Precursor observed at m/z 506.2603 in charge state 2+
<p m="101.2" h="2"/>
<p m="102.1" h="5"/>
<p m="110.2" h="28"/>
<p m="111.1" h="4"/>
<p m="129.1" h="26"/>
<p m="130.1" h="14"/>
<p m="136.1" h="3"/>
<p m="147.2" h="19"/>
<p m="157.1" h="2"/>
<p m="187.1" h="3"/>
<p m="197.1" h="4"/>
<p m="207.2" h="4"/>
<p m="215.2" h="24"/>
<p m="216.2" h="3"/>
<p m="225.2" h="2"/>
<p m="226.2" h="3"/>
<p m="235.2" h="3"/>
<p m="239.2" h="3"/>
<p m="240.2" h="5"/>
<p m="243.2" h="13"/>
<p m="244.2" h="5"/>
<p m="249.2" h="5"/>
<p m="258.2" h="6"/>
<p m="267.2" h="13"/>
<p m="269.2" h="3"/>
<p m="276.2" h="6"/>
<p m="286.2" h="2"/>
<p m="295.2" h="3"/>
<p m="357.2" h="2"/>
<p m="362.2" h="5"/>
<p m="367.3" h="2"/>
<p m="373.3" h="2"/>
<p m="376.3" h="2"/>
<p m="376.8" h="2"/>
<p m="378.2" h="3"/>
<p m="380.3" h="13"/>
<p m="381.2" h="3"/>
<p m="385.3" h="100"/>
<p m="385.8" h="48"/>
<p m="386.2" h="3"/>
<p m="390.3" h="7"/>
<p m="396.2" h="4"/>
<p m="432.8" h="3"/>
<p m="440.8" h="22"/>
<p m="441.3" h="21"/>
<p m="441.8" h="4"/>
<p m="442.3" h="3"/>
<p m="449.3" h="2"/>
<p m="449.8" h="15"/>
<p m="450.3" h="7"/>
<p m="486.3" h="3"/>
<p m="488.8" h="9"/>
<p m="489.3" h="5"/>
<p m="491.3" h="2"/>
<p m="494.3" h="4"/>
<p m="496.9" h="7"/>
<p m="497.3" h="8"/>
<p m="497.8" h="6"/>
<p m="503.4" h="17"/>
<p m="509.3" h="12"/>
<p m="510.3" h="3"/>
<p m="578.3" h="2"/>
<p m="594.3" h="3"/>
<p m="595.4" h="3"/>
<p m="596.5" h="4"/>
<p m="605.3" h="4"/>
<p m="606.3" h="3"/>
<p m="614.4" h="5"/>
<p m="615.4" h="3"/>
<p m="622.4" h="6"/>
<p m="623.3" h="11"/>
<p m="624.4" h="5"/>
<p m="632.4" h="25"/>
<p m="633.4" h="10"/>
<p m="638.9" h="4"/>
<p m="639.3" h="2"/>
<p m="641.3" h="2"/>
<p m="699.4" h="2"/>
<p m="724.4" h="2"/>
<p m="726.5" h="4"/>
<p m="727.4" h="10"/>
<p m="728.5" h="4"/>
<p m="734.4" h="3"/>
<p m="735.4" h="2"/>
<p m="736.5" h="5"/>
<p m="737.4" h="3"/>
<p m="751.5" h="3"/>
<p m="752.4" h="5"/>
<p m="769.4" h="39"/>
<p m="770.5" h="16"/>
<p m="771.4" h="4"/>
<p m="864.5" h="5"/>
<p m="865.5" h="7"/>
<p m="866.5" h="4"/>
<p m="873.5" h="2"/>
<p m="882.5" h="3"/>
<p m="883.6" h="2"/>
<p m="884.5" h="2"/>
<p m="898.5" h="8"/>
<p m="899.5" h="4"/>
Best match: LEHELNEK (99%)
Molecular formula: C43H70N12O16; Mass error: +2.7 ppm; Matched intensity: 58%; Bond coverage: 7 of 7; Species: Nitrosopumilus maritimus; Measured neutral mass: 1010.506 Da; Order not fixed by the main ion series: none
Fragment matches:
- y1, 147.2
- y2, 276.2
- y3, 390.3
- y4, 503.4
- y5, 632.4
- y6, 769.4
- y6²⁺, 385.3
- y7, 898.5
- y7²⁺, 449.8
- b2, 243.2
- b3, 380.3
- b4, 509.3
- b5, 622.4
- b6, 736.5
- b7, 865.5
- y1-H2O, 129.1
- y2-H2O, 258.2
- y3-NH3, 373.3
- y5-H2O, 614.4
- y6-NH3, 752.4
- y7-H2O²⁺, 440.8
- b2-H2O, 225.2
- b3-H2O, 362.2
- b4-H2O, 491.3
- a2, 215.2
- imm(H), 110.2
- b3+i, 381.2
- b4+i, 510.3
- y5+i, 633.4
- b6+i, 737.4
- y6+i, 770.5
- b7+i, 866.5
- y7+i, 899.5

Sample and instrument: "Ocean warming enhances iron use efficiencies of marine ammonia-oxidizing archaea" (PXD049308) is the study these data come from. The specimen is from Nitrosopumilus maritimus SCM1. Sample conditions: strain: SCM1; material: whole cells; medium: trace metal clean medium with 1 mM ammonia. Enzymatic digestion was performed using trypsin. Which instrument? Orbitrap Fusion. The fragment scans are low resolution (about ±0.5 m/z).